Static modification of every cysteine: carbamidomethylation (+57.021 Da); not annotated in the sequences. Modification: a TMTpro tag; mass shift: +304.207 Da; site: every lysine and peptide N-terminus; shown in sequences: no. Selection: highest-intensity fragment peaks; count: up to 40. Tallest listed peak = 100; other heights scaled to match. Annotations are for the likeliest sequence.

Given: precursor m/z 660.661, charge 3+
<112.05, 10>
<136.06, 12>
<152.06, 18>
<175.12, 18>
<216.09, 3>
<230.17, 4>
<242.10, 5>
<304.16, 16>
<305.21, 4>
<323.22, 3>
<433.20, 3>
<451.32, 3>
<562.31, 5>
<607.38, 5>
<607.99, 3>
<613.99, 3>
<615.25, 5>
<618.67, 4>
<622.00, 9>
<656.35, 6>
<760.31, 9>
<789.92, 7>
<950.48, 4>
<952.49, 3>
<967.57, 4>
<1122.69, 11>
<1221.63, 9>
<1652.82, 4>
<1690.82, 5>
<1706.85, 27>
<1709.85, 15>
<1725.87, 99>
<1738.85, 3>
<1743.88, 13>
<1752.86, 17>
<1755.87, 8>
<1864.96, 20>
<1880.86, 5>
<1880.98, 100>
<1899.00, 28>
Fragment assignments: 175.12 is y1, 304.16 is y2, 433.20 is y3, 1122.69 is b4, 760.31 is y6-H3PO4, 789.92 is b8-H3PO4++, 305.21 is tag ion
Likeliest peptide: KRNDS[Phospho]EEEER
Reliability: probable
Mods: phosphorylation on S5 | Chemical formula: C65[13C]14H133N20[15N]4O32P | Monoisotopic mass: 1978.9606 Da | Explained intensity: 13% | Source protein: PAX3- and PAX7-binding protein 1 (Paxbp1, P58501) | Residues: 12-21 | Residues whose order the peaks leave open: K1-D4, S5-E7

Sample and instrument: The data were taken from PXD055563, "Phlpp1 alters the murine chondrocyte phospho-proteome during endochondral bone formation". The sample originates from Mus musculus. The sample: material: chondrocytes; extract: phosphopeptide enriched (Fe-NTA); fraction: 07. Protease: trypsin. The instrument was Orbitrap Fusion Lumos.